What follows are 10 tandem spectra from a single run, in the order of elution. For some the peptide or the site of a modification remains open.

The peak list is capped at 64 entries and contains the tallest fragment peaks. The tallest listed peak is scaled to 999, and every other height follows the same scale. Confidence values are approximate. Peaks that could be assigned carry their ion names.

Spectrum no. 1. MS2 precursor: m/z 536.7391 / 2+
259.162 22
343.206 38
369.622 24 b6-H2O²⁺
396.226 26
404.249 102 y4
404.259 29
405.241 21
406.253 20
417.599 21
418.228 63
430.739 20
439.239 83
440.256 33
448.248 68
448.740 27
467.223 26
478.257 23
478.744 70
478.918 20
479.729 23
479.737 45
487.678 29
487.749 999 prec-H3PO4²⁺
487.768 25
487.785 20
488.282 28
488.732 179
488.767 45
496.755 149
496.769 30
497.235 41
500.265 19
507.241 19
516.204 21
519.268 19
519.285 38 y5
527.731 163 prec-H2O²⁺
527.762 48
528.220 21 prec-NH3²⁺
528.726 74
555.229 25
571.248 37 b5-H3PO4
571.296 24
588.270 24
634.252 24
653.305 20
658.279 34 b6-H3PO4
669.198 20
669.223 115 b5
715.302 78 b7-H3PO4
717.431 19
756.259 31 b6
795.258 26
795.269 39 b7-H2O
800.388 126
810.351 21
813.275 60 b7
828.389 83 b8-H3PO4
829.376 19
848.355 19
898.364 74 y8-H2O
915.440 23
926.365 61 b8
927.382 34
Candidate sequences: {"RTES(+79.97)DSGLK": "65%", "RT(+79.97)ESDSGLK": "30%"}
Source protein: A-kinase anchor protein 13 (AKAP13, Q12802)

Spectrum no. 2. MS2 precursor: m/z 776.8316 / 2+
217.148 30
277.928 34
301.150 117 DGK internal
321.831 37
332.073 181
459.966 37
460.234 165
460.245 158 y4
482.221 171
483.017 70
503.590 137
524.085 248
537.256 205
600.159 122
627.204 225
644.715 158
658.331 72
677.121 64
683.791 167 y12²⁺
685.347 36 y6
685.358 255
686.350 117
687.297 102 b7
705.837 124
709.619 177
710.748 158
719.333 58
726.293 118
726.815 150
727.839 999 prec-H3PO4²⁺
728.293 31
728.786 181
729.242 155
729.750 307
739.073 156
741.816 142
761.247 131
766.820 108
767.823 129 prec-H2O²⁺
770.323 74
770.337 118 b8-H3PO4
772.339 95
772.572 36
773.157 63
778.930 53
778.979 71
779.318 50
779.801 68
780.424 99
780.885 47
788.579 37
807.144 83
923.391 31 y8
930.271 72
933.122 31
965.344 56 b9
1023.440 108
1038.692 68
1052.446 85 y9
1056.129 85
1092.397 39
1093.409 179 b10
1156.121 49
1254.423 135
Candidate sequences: {"ADGKEEGT(+79.97)PQPESK": "99%"}
Elemental formula: C60H98N17O29P | Matched intensity: 28% | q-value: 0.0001 | Source protein: AT-rich interactive domain-containing protein 1B (ARID1B, Q8NFD5)

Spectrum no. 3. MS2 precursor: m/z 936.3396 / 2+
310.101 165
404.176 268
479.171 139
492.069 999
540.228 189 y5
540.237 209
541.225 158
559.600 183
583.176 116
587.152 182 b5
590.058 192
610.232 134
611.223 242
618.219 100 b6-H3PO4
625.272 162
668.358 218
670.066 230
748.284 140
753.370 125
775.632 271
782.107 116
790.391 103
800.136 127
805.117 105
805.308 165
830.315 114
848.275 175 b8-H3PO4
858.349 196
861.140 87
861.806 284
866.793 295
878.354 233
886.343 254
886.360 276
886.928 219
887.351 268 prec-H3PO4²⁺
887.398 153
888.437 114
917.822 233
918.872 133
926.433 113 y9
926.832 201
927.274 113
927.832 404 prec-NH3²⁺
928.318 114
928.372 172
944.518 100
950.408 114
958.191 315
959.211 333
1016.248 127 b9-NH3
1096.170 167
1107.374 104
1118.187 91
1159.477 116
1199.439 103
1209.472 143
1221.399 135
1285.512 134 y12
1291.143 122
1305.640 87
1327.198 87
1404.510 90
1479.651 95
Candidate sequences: {"S(+79.97)M(+15.99)GSQEDDSGNKPSSYS": "60%", "SM(+15.99)GS(+79.97)QEDDSGNKPSSYS": "30%"}
Source protein: COP9 signalosome complex subunit 3 (COPS3, Q9UNS2)

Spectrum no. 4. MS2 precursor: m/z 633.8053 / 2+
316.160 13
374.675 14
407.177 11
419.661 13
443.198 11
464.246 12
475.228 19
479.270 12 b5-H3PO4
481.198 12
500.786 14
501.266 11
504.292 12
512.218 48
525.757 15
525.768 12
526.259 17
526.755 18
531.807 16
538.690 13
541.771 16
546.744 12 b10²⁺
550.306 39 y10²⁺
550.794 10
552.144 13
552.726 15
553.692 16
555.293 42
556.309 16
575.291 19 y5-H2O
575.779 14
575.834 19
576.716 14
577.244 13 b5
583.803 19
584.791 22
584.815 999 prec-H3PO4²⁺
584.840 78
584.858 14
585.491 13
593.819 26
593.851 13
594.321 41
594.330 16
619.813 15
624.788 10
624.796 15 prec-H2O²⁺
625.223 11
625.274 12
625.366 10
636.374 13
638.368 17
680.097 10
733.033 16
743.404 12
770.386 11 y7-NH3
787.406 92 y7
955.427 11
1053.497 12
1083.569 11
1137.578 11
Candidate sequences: {"S(+79.97)VGRPPGPYTR": "90%"}
Elemental formula: C52H84N17O18P | Matched intensity: 58% | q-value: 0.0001 | Source protein: Metal-response element-binding transcription factor 2 (MTF2, Q9Y483)

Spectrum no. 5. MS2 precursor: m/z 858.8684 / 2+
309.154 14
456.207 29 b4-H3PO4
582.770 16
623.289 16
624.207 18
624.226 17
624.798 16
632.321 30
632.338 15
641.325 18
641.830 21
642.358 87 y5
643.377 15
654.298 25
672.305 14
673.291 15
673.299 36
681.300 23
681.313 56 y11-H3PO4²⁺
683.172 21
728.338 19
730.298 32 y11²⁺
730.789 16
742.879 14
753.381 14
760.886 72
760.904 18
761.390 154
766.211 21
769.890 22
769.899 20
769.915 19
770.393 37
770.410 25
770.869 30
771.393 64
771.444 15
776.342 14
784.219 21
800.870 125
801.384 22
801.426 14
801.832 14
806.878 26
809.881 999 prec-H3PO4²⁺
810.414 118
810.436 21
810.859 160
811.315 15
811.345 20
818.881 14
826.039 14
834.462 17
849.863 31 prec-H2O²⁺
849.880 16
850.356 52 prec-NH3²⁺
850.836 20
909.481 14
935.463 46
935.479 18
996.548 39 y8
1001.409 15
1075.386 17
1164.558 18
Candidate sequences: {"(+42.01)-SKS(+79.97)ES(+79.97)PKEPEQLR": "75%", "(+42.01)-S(+79.97)KSES(+79.97)PKEPEQLR": "10%"}

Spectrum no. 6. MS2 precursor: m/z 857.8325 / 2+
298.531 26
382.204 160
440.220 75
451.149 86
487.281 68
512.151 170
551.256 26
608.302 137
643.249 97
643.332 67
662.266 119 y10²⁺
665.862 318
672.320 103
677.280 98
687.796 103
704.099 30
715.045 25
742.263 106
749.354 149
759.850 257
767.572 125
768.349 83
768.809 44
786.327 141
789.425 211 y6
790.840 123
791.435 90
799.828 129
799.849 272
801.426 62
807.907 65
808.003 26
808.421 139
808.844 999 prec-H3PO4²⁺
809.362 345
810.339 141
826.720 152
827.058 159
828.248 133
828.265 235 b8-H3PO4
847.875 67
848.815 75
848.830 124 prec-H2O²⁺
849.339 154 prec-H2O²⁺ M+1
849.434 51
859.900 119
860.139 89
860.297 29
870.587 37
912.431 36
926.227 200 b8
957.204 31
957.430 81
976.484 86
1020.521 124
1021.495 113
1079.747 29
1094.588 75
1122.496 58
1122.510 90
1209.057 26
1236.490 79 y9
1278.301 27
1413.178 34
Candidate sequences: {"SGSC(+57.02)SS(+79.97)LS(+79.97)PPRYEK": "35%", "SGSC(+57.02)S(+79.97)SLS(+79.97)PPRYEK": "10%", "S(+79.97)GSC(+57.02)SSLS(+79.97)PPRYEK": "5%"}

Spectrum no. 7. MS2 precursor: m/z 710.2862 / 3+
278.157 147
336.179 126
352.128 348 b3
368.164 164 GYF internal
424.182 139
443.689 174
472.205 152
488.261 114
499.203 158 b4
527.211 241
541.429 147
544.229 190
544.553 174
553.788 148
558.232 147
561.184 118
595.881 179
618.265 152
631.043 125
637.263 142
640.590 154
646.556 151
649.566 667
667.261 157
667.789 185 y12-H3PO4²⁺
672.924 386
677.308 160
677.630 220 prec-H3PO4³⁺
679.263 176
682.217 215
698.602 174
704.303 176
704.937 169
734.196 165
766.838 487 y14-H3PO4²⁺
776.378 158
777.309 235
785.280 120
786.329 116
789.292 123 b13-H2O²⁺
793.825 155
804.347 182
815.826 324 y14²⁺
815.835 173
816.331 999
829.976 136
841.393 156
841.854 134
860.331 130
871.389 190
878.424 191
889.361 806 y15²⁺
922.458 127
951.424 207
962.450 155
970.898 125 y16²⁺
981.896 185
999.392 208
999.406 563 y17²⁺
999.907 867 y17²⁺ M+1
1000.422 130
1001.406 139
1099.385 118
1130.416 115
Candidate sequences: {"MGYFPTEEKSET(+79.97)DENSGK": "40%", "MGYFPTEEKS(+79.97)ETDENSGK": "30%", "MGYFPTEEKSETDENS(+79.97)GK": "20%"}
Source protein: Claspin (CLSPN, Q9HAW4)

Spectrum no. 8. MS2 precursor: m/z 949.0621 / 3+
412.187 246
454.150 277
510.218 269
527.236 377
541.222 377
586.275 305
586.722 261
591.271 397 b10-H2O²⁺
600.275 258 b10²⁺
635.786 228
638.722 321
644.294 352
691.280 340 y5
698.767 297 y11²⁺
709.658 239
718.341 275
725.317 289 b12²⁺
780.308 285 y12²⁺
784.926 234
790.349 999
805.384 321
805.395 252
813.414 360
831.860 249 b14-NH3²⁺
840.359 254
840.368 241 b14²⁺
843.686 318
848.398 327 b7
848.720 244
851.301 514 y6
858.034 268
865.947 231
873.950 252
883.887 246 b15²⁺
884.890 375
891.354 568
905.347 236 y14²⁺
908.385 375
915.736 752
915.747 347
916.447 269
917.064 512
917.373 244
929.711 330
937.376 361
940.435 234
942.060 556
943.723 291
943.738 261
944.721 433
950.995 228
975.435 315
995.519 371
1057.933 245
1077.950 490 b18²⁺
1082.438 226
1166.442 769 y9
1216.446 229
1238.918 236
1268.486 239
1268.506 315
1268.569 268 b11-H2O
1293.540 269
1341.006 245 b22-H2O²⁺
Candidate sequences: {"ITRT(+79.97)PQASTYSYETSDLC(+57.02)Y(+79.97)TAEK": "55%", "IT(+79.97)RTPQASTYSYETSDLC(+57.02)Y(+79.97)TAEK": "10%", "ITRTPQASTY(+79.97)SYETSDLC(+57.02)Y(+79.97)TAEK": "10%", "ITRTPQAS(+79.97)TYSYETSDLC(+57.02)Y(+79.97)TAEK": "5%"}
Source protein: Microtubule-associated protein 1B (MAP1B, P46821)

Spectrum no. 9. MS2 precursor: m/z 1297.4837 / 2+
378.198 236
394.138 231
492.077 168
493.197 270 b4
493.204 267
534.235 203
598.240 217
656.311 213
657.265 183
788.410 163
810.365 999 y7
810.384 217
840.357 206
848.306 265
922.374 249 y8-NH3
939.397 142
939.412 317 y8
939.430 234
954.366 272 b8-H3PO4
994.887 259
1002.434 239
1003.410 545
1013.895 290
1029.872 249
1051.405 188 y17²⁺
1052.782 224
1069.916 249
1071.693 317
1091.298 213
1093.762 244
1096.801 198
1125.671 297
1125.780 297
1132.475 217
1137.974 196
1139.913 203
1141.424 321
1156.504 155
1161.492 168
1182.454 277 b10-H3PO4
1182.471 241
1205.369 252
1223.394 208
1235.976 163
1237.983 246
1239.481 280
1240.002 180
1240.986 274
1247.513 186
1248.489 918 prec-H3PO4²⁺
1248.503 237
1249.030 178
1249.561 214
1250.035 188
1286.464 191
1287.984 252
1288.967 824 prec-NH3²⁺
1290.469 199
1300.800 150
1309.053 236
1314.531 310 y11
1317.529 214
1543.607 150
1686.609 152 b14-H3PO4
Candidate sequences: {"DYDVYS(+79.97)DNDIC(+57.02)SQESEDNFAK": "70%", "DYDVYSDNDIC(+57.02)S(+79.97)QESEDNFAK": "15%"}
Source protein: Zinc finger CCCH domain-containing protein 8 (ZC3H8, Q8N5P1)

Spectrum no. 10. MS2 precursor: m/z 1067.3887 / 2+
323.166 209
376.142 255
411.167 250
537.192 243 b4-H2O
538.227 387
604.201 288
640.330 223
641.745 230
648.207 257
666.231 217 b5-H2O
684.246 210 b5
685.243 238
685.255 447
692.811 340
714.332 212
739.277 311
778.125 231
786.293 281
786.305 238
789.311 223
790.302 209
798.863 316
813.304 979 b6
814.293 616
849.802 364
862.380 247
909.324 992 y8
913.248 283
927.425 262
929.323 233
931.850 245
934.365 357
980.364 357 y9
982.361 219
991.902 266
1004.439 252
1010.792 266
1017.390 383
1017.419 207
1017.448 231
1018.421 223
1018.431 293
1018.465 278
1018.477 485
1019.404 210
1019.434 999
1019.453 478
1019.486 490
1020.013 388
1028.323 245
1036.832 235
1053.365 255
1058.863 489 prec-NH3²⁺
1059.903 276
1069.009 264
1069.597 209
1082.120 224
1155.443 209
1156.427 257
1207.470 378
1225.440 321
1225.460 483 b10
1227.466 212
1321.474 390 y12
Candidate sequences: {"YFDEEEPEDAPS(+79.97)PELDGD": "60%"}

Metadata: Source species: Homo sapiens. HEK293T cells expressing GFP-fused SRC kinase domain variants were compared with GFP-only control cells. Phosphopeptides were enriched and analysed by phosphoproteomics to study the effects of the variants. The sample: strain: HEK293T; material: cell lysate; extract: TiO2 phosphopeptide enrichment; genotype: GFP only (control). Cleaved with trypsin.